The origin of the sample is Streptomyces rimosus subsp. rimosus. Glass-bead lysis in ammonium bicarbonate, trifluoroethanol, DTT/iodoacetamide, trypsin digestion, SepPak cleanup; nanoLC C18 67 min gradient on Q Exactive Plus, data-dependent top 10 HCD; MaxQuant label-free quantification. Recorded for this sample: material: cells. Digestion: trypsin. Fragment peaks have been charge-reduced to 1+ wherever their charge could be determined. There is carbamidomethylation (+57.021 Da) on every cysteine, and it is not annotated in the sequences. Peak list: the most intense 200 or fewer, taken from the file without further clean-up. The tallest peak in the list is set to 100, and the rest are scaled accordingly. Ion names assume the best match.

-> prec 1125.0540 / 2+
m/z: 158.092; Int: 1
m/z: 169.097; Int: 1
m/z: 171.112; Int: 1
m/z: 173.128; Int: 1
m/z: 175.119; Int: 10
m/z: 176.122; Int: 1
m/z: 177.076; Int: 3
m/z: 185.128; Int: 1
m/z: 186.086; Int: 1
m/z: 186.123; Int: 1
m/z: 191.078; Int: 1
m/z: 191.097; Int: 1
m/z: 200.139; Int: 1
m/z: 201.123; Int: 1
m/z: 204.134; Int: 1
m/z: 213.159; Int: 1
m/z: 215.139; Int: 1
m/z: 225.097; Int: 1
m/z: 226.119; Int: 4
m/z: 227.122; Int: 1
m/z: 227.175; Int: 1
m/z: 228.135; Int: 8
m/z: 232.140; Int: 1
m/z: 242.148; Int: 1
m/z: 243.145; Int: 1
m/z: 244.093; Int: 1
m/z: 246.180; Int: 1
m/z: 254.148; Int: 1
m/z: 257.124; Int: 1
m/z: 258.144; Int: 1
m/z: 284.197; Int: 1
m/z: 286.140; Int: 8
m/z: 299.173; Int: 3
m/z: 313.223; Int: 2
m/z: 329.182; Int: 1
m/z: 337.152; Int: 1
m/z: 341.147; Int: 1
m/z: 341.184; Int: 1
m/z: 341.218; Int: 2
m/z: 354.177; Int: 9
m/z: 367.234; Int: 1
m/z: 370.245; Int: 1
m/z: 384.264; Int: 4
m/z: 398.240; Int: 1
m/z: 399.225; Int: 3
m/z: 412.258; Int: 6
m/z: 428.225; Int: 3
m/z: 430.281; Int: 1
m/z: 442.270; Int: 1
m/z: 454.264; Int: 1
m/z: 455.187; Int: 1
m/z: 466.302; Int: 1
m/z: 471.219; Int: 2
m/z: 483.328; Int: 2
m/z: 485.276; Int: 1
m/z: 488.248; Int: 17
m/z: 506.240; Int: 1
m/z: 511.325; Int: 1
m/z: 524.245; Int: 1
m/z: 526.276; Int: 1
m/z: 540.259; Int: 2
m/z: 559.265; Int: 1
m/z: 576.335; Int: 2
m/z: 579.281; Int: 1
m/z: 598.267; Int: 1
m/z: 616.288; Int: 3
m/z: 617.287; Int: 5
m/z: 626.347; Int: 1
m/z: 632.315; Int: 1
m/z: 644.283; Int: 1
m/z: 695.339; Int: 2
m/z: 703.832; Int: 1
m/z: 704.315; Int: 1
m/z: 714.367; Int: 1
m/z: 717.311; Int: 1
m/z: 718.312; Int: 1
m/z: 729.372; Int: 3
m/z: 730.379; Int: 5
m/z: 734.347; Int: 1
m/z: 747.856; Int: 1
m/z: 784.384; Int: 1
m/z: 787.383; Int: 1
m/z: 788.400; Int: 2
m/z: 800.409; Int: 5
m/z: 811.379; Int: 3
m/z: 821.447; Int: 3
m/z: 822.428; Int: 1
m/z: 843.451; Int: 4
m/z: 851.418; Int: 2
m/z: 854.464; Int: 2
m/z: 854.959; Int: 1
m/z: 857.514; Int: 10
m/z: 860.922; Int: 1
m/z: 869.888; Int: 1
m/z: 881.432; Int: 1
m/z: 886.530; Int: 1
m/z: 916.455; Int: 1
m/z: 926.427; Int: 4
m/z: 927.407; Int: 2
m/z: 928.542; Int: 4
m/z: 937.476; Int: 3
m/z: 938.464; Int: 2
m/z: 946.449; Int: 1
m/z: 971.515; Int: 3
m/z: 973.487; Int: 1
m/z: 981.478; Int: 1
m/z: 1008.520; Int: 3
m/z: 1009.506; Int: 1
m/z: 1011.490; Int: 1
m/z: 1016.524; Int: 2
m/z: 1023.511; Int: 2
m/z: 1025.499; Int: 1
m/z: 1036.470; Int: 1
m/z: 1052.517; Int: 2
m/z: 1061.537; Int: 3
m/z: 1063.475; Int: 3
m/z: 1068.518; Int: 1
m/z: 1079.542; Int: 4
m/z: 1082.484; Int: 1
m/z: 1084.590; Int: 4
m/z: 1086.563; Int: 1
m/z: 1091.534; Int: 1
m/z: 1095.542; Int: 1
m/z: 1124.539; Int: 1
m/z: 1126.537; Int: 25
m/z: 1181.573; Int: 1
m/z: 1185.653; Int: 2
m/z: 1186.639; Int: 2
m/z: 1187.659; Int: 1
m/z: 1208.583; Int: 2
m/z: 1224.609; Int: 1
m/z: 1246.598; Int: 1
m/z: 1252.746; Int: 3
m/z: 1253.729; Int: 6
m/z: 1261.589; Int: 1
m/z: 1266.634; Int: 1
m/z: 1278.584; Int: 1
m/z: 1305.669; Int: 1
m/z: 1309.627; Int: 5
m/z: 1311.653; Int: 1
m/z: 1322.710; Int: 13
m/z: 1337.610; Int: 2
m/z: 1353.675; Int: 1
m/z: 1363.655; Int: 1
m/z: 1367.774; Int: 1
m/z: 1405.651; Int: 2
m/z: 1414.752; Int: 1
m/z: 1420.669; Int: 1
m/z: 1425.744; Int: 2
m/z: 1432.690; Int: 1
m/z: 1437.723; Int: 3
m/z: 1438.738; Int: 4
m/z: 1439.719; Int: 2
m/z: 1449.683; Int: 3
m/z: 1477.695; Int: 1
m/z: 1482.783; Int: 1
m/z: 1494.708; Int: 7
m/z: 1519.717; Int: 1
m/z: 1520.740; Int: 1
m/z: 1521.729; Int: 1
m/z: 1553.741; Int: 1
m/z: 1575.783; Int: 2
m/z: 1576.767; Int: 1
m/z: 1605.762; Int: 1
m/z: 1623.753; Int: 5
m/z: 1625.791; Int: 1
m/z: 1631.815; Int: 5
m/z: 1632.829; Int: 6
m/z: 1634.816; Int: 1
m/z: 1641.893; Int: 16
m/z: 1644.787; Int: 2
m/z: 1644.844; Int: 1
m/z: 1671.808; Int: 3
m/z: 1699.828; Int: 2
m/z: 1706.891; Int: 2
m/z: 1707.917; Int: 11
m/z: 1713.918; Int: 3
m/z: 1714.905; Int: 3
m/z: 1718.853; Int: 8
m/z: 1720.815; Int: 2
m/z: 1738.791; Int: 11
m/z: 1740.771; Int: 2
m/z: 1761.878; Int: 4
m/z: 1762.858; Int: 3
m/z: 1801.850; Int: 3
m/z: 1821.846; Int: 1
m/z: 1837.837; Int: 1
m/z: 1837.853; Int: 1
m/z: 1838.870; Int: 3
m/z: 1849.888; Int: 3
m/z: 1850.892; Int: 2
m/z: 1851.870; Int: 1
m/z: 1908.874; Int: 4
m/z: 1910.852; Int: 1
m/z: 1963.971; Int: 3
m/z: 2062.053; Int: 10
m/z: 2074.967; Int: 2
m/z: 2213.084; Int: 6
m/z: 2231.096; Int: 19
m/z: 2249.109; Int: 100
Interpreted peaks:
* 186.123 = y2-H2O
* 200.139 = a3
* 204.134 = y2
* 228.135 = b3
* 313.223 = a4
* 341.218 = b4
* 384.264 = a5
* 412.258 = b5
* 428.225 = y4
* 483.328 = a6
* 511.325 = b6
* 559.265 = y5
* 598.267 = y6-H2O
* 616.288 = y6
* 626.347 = b7
* 729.372 = y7
* 747.856 = y15²⁺
* 800.409 = y8
* 869.888 = y17²⁺
* 937.476 = y9
* 946.449 = b20-NH3²⁺
* 1008.520 = y10
* 1011.490 = y20²⁺
* 1023.511 = b11-H2O
* 1061.537 = y11-H2O
* 1079.542 = y11
* 1208.583 = y12
* 1309.627 = y13
* 1420.669 = y14-NH3
* 1432.690 = b15-NH3
* 1449.683 = b15
* 1477.695 = y15-NH3
* 1494.708 = y15
* 1520.740 = b16
* 1605.762 = y16-H2O
* 1623.753 = y16
* 1738.791 = y17
* 1837.853 = y18
* 1838.870 = y18+i
* 1908.874 = y19
* 2249.109 = precursor
Best candidate: GGLLAVDEGQTEAAHALGMSHGK, 99%
Formula: C94H153N29O33S; Error: +1.3 ppm; Bond coverage: 17 of 22; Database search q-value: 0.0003